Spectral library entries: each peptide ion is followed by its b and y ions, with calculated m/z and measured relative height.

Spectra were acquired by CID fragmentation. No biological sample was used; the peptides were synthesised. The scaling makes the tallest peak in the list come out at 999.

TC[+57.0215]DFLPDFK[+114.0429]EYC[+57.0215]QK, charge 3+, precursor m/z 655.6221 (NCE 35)
262.086, 80 b2; 377.113, 60 b3;
435.202, 50 y3; 485.227, 50 y6^2;
524.181, 40 b4; 558.761, 190 y7^2;
598.265, 120 y4; 616.274, 40 y8^2;
619.779, 90 b9^2; 637.265, 160 b5;
664.801, 450 y9^2; 721.343, 140 y10^2;
727.308, 150 y5; 794.877, 120 y11^2;
849.345, 30 b7; 852.390, 999 y12^2;
932.406, 40 y13^2; 969.446, 30 y6;
996.413, 10 b8; 1116.514, 20 y7;
1328.594, 50 y9

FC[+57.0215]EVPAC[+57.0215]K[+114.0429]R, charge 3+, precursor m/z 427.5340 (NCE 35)
175.119, 50 y1; 289.147, 110 y3^2;
308.106, 220 b2; 324.666, 60 y4^2;
373.192, 999 y5^2; 417.257, 290 y2;
422.727, 10 y6^2; 437.149, 80 b3;
487.248, 140 y7^2; 536.217, 330 b4;
553.742, 20 b8^2; 567.263, 180 y8^2;
577.287, 310 y3; 633.270, 50 b5;
648.325, 80 y4; 704.307, 70 b6;
745.377, 120 y5

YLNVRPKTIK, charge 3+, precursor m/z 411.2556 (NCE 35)
130.602, 40 y2^2; 147.113, 120 y1;
260.197, 20 y2; 277.155, 240 b2;
293.700, 20 y5^2; 323.687, 140 b5^2;
361.245, 210 y3; 371.750, 40 y6^2;
372.214, 529 b6^2; 391.198, 20 b3;
421.285, 70 y7^2; 436.261, 100 b7^2;
478.306, 999 y8^2; 486.785, 40 b8^2;
489.340, 839 y4; 490.266, 210 b4;
534.848, 539 y9^2; 543.327, 110 b9^2;
586.392, 70 y5; 646.367, 40 b5;
743.420, 80 b6

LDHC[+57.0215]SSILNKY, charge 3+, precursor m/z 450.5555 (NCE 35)
182.081, 250 y1; 229.118, 30 b2;
269.155, 240 y4^2; 310.176, 190 y2;
325.697, 140 y5^2; 350.640, 100 b6^2;
366.177, 40 b3; 369.213, 40 y6^2;
407.182, 320 b7^2; 412.729, 30 y7^2;
424.219, 400 y3; 463.724, 90 b8^2;
492.745, 30 y8^2; 520.745, 70 b9^2;
526.208, 20 b4; 537.303, 999 y4;
561.274, 30 y9^2; 584.793, 150 b10^2;
613.240, 30 b5; 618.788, 40 y10^2;
650.387, 140 y5; 700.272, 260 b6;
737.419, 20 y6; 813.356, 150 b7

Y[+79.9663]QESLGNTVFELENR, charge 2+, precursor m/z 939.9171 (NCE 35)
289.162, 40 y2; 372.096, 180 b2;
418.204, 260 y3; 453.738, 60 y7^2;
501.138, 110 b3; 504.261, 30 y8^2;
531.289, 420 y4; 561.283, 20 y9^2;
588.170, 50 b4; 589.794, 50 y10^2;
660.331, 400 y5; 689.852, 50 y12^2;
701.254, 230 b5; 754.373, 160 y13^2;
758.276, 150 b6; 807.400, 999 y6;
818.402, 370 y14^2; 872.319, 290 b7;
906.468, 519 y7; 973.366, 70 b8;
1007.516, 220 y8; 1072.435, 300 b9;
1121.559, 150 y9; 1178.580, 949 y10;
1219.503, 90 b10; 1291.664, 210 y11;
1348.546, 220 b11; 1378.696, 480 y12;
1461.630, 120 b12; 1507.739, 140 y13;
1590.672, 20 b13; 1635.797, 20 y14;
1704.715, 110 b14

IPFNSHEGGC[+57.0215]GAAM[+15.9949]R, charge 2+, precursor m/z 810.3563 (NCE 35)
472.255, 42 b4; 521.250, 42 y5;
531.216, 42 y10^2; 559.287, 42 b5;
631.754, 250 y12^2; 681.281, 83 y6;
696.346, 208 b6; 705.288, 458 y13^2;
723.300, 125 b14^2; 738.302, 83 y7;
753.814, 999 y14^2; 795.324, 416 y8;
825.389, 208 b7; 924.366, 208 y9;
1061.425, 166 y10; 1099.463, 42 b10;
1148.457, 125 y11; 1227.521, 42 b12;
1262.500, 83 y12; 1409.568, 42 y13

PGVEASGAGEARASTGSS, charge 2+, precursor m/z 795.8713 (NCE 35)
254.150, 83 b3; 351.151, 42 y4;
383.193, 208 b4; 438.183, 52 y5;
454.230, 146 b5; 461.715, 10 y10^2;
497.233, 21 y11^2; 509.220, 62 y6;
541.262, 114 b6; 569.260, 10 y13^2;
577.283, 62 b13^2; 598.283, 114 b7;
620.799, 83 b14^2; 665.321, 260 y7;
669.320, 219 b8; 671.323, 156 b15^2;
699.834, 260 b16^2; 718.834, 42 y16^2;
726.342, 73 b9; 736.358, 624 y8;
743.350, 583 b17^2; 747.345, 83 y17^2;
855.384, 250 b10; 865.401, 156 y9;
922.422, 864 y10; 926.421, 104 b11;
993.460, 343 y11; 1050.481, 749 y12;
1082.522, 302 b12; 1137.513, 999 y13;
1153.560, 146 b13; 1208.550, 83 y14;
1240.592, 208 b14; 1337.593, 52 y15;
1341.639, 21 b15; 1398.661, 10 b16

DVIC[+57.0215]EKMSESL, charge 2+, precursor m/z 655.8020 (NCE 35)
215.103, 82 b2; 219.134, 133 y2;
328.187, 153 b3; 348.177, 71 y3;
373.181, 20 b6^2; 412.197, 71 y7^2;
435.209, 82 y4; 438.701, 41 b7^2;
482.217, 41 b8^2; 488.217, 102 b4;
492.212, 71 y8^2; 546.739, 122 b9^2;
548.754, 999 y9^2; 566.249, 133 y5;
590.255, 795 b10^2; 598.289, 255 y10^2;
617.260, 173 b5; 694.344, 184 y6;
745.355, 82 b6; 823.387, 194 y7;
876.395, 143 b7; 963.427, 163 b8;
983.417, 520 y8; 1092.470, 560 b9;
1096.501, 133 y9; 1179.502, 71 b10

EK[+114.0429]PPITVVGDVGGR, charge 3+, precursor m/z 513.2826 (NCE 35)
232.140, 40 y2; 289.162, 190 y3;
330.177, 110 y7^2; 372.188, 20 b2;
379.711, 70 y8^2; 388.230, 40 y4;
390.716, 20 b6^2; 430.235, 50 y9^2;
440.250, 400 b7^2; 469.241, 20 b3;
486.777, 20 y10^2; 489.785, 869 b8^2;
503.257, 170 y5; 518.295, 10 b9^2;
560.279, 999 y6; 575.809, 110 b10^2;
583.830, 40 y12^2; 625.343, 300 b11^2;
653.854, 90 b12^2; 659.347, 210 y7;
679.377, 20 b5; 682.364, 20 b13^2;
704.899, 20 y13^2; 758.416, 10 y8;
780.425, 40 b6; 879.493, 110 b7

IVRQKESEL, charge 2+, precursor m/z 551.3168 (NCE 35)
213.160, 70 b2; 261.145, 50 y2;
313.211, 30 b5^2; 348.177, 60 y3;
367.190, 10 y6^2; 369.261, 290 b3;
377.732, 140 b6^2; 421.248, 160 b7^2;
445.241, 120 y7^2; 477.219, 240 y4;
485.769, 999 b8^2; 494.775, 889 y8^2;
497.319, 120 b4; 605.314, 50 y5;
625.414, 410 b5; 733.373, 50 y6;
754.457, 360 b6; 841.489, 90 b7;
889.474, 140 y7; 970.532, 30 b8;
988.542, 20 y8